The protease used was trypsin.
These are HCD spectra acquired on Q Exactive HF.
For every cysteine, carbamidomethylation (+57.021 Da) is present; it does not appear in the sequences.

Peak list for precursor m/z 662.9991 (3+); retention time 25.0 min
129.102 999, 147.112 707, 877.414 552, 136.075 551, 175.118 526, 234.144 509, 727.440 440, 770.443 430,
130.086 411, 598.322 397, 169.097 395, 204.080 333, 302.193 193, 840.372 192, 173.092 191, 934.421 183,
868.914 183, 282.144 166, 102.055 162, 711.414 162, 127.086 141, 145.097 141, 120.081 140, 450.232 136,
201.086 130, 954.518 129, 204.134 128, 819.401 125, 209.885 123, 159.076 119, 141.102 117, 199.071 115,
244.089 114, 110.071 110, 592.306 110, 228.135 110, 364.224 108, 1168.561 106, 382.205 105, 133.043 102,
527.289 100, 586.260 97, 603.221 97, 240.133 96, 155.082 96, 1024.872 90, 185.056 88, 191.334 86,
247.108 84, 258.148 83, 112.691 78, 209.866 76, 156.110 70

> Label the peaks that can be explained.
m/z 147.11: y1 +K
m/z 234.14: y2 +S
m/z 819.40: y7
m/z 934.42: y8 +D
m/z 527.29: b4
m/z 598.32: b5 +A
m/z 711.41: b6 +L
m/z 954.52: b8 +NE
m/z 877.41: b15 2+
m/z 129.10: y1-H2O
m/z 130.09: y1-NH3
m/z 127.09: b2-NH3 2+
m/z 382.21: b3-NH3
m/z 868.91: b15-NH3 2+
m/z 102.06: E immonium

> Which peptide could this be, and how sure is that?
RLEQALNEVDNAREDSK, almost certain

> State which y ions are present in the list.
y1, y2, y7 and y8.

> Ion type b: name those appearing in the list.
b4, b5, b6, b8 and b15.